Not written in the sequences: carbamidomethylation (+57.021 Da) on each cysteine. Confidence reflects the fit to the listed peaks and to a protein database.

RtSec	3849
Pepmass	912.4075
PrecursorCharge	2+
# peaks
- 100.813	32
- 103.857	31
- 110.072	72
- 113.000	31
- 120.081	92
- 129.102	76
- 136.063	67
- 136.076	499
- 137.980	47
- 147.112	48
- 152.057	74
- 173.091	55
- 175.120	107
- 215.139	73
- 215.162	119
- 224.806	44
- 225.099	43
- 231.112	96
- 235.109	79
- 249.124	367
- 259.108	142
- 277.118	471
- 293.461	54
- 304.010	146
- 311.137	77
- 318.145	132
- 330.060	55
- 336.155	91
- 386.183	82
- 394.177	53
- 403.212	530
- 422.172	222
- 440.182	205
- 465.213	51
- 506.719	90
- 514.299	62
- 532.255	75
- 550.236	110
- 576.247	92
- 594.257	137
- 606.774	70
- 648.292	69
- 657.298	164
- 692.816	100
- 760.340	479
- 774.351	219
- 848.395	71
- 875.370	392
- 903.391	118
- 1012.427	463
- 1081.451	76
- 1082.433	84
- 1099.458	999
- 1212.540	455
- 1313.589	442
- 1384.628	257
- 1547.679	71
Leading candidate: EFYATLSHDNNEPMR (prob. 0.99)
Modified residues: none
Formula: C78H114N22O27S
Theoretical neutral mass: 1822.7944 Da
Precursor error: +3.3 ppm
Intensity explained: 87%
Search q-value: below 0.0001
Species: Helicobacter cinaedi
Matched peaks: 1099.458 (y9+), 403.212 (y3+), 136.076 (imm Y), 760.340 (y6+), 277.118 (b2+), 1012.427 (y8+), 1212.540 (y10+), 1313.589 (y11+), 875.370 (y7+), 249.124 (a2+), 1384.628 (y12+), 422.172 (b3-H2O+), 774.351 (y13++), 440.182 (b3+), 657.298 (y11++), 259.108 (b2-H2O+), 594.257 (b5-H2O+), 318.145 (int. YAT-H2O), 903.391 (prec-H2O++), 550.236 (y9++), 175.120 (y1+), 692.816 (y12++), 120.081 (imm F), 336.155 (int. YAT), 506.719 (y8++), 1082.433 (y9-NH3+), 386.183 (y3-NH3+), 235.109 (int. YA), 311.137 (int. FY), 1081.451 (y9-H2O+), 532.255 (y4+), 215.139 (int. TL), 110.072 (imm H), 1547.679 (y13+), 606.774 (y10++), 648.292 (y11-H2O++), 173.091 (int. AT), 225.099 (int. SH)

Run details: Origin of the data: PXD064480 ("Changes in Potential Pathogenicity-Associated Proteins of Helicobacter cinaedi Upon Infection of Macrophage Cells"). Organism: Helicobacter cinaedi CCUG 18818 = ATCC BAA-847. Digestion was done with trypsin. Instrument = Q Exactive HF.